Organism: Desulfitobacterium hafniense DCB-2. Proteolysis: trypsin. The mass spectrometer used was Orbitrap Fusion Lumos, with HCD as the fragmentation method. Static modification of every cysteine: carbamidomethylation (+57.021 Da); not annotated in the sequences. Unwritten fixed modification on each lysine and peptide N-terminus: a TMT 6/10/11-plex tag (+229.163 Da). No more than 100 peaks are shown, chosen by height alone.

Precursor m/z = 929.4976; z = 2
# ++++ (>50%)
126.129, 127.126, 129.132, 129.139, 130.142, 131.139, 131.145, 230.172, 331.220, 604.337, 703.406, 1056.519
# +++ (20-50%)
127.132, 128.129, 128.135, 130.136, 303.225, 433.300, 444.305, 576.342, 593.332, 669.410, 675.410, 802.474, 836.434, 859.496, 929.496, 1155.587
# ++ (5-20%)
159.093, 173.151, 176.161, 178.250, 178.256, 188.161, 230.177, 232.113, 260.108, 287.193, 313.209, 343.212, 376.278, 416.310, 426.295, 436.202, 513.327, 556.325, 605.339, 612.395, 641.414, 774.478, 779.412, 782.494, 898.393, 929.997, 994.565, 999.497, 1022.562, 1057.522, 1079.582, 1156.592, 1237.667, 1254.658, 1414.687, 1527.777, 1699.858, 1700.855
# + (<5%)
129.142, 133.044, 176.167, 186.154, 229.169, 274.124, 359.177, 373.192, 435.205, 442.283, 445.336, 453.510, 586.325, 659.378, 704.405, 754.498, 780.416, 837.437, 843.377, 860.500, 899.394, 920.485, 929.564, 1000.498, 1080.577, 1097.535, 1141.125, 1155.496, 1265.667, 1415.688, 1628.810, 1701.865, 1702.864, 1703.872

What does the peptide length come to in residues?
12 amino acid residues.

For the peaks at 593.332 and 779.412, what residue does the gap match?
Observed difference: 186.080. Matching residue: tryptophan (W). Residue mass: 186.079.

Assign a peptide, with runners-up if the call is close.
TICVVGYGWCGK (0.99)

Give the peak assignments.
y1 (376.28) | y2 (433.30) | y3 (593.33) | y4 (779.41) | y5 (836.43) | y6 (999.50) | y7 (1056.52) | y8 (1155.59) | y9 (1254.66) | y10 (1414.69) | y11 (1527.78) | b1 (331.22) | b2 (444.31) | b3 (604.34) | b4 (703.41) | b5 (802.47) | b6 (859.50) | b7 (1022.56) | b8 (1079.58) | b9 (1265.67) | b2-H2O (426.30) | b3-H2O (586.33) | a1 (303.23) | a2 (416.31) | a3 (576.34) | a4 (675.41) | a5 (774.48) | a7 (994.57) | a9 (1237.67) | parent-H2O(2+) (920.49) | parent(2+) (929.50) | int. CV-CO (232.11) | int. CV (260.11) | int. IC (274.12) | int. CVV (359.18) | int. ICV (373.19) | immonium C(cam) (133.04) | immonium W (159.09) | cleaved tag (230.17) | reporter ion (126.13) | reporter ion (127.13) | reporter ion (127.13) | reporter ion (128.13) | reporter ion (128.14) | reporter ion (129.13) | reporter ion (129.14) | reporter ion (129.14) | reporter ion (130.14) | reporter ion (130.14) | reporter ion (131.14) | reporter ion (131.15) | b3 M+1 (605.34) | b4 M+1 (704.41) | y4 M+1 (780.42) | y5 M+1 (837.44) | b6 M+1 (860.50) | parent(2+) M+1 (930.00) | y6 M+1 (1000.50) | y7 M+1 (1057.52) | b8 M+1 (1080.58) | y8 M+1 (1156.59) | y10 M+1 (1415.69)

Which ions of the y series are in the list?
y1, y2, y3, y4, y5, y6, y7, y8, y9, y10 and y11.